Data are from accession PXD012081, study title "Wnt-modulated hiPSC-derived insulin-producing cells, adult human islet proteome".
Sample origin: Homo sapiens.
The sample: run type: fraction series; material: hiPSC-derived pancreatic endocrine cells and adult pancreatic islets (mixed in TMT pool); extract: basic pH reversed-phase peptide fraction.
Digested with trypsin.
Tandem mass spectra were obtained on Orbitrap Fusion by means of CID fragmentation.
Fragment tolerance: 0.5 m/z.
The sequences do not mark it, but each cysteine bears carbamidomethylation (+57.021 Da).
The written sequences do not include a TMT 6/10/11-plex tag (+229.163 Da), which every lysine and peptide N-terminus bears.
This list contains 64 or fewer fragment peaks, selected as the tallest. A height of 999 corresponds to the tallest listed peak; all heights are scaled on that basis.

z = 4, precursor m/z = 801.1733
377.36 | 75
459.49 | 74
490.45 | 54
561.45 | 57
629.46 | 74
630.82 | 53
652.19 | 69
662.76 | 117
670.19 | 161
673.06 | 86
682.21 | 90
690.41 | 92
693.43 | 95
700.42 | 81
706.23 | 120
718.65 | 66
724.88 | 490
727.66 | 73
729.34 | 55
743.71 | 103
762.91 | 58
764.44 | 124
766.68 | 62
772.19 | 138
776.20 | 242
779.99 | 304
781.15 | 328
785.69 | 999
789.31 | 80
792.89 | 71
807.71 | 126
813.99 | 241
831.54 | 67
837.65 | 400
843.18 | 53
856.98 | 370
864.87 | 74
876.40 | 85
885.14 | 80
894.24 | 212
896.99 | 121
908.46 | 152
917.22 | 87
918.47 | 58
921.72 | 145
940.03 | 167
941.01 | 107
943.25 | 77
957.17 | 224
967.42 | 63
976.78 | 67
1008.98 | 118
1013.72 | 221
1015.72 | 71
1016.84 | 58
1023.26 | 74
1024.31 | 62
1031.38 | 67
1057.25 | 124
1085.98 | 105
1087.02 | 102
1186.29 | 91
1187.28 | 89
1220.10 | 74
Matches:
1) LGEEAFFYHSNCKEPGIAGLM(ox)K: 99%
Mods: oxidation on M21; Calculated mass: 3200.6607 Da; Bond coverage: 9 of 21; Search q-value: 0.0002; Protein: Thymocyte nuclear protein 1 (THYN1, Q9P016); Taxon: Homo sapiens; Measured neutral mass: 3200.664 Da
Labelled peaks: {"y14³⁺": 673.06, "y4": 693.43, "b10²⁺": 706.23, "b5": 729.34, "b11²⁺": 762.91, "y5": 764.44, "y16³⁺ or b16³⁺": 776.20, "b6": 876.40, "y12²⁺": 896.99, "y13²⁺": 940.03, "y14²⁺": 1008.98, "b14²⁺": 1085.98}